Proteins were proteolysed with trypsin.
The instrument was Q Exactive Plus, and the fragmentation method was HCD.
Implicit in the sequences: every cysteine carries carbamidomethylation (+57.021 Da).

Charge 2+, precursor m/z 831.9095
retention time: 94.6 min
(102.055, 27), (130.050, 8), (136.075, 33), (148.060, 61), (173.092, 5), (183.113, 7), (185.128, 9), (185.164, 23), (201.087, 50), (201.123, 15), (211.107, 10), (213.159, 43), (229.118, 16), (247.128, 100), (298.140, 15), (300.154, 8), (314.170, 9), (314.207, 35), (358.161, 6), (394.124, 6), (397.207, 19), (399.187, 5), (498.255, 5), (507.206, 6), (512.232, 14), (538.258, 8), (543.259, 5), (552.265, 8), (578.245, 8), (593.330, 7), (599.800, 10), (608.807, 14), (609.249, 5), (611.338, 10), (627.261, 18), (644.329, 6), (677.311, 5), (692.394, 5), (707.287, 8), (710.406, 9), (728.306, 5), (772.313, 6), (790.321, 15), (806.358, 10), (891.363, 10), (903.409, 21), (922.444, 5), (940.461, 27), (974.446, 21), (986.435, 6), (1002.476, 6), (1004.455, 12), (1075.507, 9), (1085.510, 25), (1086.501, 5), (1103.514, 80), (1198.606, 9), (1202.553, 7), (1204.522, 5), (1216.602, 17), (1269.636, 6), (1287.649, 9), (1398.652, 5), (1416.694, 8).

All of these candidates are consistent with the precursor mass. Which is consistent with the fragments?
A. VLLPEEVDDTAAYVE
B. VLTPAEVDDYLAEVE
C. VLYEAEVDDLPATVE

Choose B, VLTPAEVDDYLAEVE. Totals of matched b and y ions: 5 for A, 11 for B and 4 for C.

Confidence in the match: 0.99
Annotated peaks:
247.128 y2+
1103.514 b10+
148.060 y1+
201.087 internal-AE
213.159 b2+
314.207 b3+
136.075 imm(Y)
102.055 imm(E)
940.461 b9+
1085.510 b10-H2O+
185.164 a2+
397.207 internal-PAEV
627.261 internal-PAEVDD
1216.602 b11+
229.118 y2-H2O+
298.140 internal-PAE
512.232 internal-PAEVD
611.338 b6+
1287.649 b12+
710.406 b7+
185.128 internal-LA
314.170 internal-LAE
1198.606 b11-H2O+
130.050 y1-H2O+
300.154 internal-AEV
1416.694 b13+
593.330 b6-H2O+
394.124 internal-DDY
358.161 y3-H2O+
507.206 internal-DDYL
1269.636 b12-H2O+
922.444 b9-H2O+
173.092 internal-AE-CO
692.394 b7-H2O+
399.187 internal-TPAE